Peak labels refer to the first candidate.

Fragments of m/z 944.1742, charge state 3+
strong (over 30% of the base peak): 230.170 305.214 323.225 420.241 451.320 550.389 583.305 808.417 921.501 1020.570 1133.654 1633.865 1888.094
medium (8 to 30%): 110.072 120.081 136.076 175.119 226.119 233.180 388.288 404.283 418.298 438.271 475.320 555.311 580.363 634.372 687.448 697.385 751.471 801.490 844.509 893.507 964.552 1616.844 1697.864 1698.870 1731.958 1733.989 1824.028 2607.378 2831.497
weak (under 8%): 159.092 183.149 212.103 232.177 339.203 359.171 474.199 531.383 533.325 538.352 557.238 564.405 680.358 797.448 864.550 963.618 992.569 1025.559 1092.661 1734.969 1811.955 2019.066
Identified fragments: y1+ = 451.320, y2+ = 550.389, y3+ = 687.448, y4+ = 801.490, y5+ = 964.552, y11+ = 1697.864, b1+ = 420.241, b2+ = 583.305, b3+ = 680.358, b4+ = 808.417, b5+ = 921.501, b6+ = 1020.570, b7+ = 1133.654, y11-CH4SO+ = 1633.865, a2+ = 555.311, a5+ = 893.507, a6+ = 992.569, int(PN) = 212.103, int(PQ) = 226.119, int(PQL) = 339.203, int(PNF) = 359.171, int(PQLV) = 438.271, int(PNFD) = 474.199, imm H = 110.072, imm F = 120.081, imm Y = 136.076, tag ion = 305.214, y11+ 13C = 1698.870
Rank 1: (tmtpro)-DYPQLVLPNFDM(ox)LYNHVK(tmtpro) [very strong]
Formula: C119[13C]14H202N26[15N]4O35S | Precursor mass error: -0.5 ppm | Matched intensity: 66% | Bonds covered: 12 of 17 | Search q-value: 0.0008 | Taxon: Python bivittatus | Precursor neutral mass: 2829.501 Da | Order not fixed by the main ion series: P8-L13

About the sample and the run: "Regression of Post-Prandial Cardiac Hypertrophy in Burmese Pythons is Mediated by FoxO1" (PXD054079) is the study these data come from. The analysed material came from Python bivittatus. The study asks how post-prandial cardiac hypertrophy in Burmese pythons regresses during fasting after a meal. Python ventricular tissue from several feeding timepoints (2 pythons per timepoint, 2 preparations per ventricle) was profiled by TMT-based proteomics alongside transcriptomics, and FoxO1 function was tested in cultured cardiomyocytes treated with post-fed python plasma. The proteins were cleaved with trypsin. Source instrument: Q Exactive HF-X. Processing: isotope clusters collapsed and converted to charge 1; other peaks left as measured.